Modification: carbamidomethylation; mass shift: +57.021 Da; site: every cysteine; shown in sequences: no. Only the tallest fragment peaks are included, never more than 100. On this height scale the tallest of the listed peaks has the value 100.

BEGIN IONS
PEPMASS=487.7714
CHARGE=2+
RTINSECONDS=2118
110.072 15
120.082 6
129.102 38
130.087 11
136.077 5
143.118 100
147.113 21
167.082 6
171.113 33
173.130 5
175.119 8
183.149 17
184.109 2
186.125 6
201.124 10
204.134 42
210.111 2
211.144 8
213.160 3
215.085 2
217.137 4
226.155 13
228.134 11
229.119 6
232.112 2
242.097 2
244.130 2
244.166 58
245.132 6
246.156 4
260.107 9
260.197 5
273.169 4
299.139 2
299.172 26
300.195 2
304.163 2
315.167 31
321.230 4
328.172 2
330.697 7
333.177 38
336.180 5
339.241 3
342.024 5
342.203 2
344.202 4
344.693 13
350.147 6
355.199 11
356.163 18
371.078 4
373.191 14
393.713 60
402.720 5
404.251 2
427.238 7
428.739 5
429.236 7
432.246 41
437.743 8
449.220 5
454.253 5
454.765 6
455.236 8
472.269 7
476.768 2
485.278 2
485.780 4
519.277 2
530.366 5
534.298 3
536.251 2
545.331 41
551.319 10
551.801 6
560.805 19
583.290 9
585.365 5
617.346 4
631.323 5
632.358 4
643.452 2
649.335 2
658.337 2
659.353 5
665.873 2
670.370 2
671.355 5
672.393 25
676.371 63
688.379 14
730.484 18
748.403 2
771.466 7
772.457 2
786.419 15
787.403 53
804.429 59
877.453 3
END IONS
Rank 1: AVQMLVEGK 0.99
Chemical formula: C42H75N11O13S; Calculated mass: 973.5267 Da; Backbone bonds with an ion: 7 of 8; From protein: CUE domain-containing protein 2 (CUEDC2, Q9H467)
Annotation: 129.102 (y1-H2O+), 130.087 (y1-NH3+), 143.118 (a2+), 147.113 (y1+), 171.113 (b2+), 186.125 (y2-H2O+), 201.124 (internal VE-CO), 204.134 (y2+), 213.160 (internal LV), 217.137 (internal ML-CO), 228.134 (internal VQ), 229.119 (internal VE), 232.112 (internal QM-CO), 245.132 (internal ML), 260.107 (internal QM), 273.169 (y5++), 299.172 (b3+), 315.167 (y3-H2O+), 333.177 (y3+), 342.203 (internal LVE), 344.202 (internal MLV), 373.191 (internal QML), 393.713 (y7-H2O++), 402.720 (y7++), 432.246 (y4+), 545.331 (y5+), 676.371 (y6+), 786.419 (y7-H2O+), 787.403 (y7-NH3+), 804.429 (y7+)

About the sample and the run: The sample was sourced from Homo sapiens. Fragmentation technique: HCD.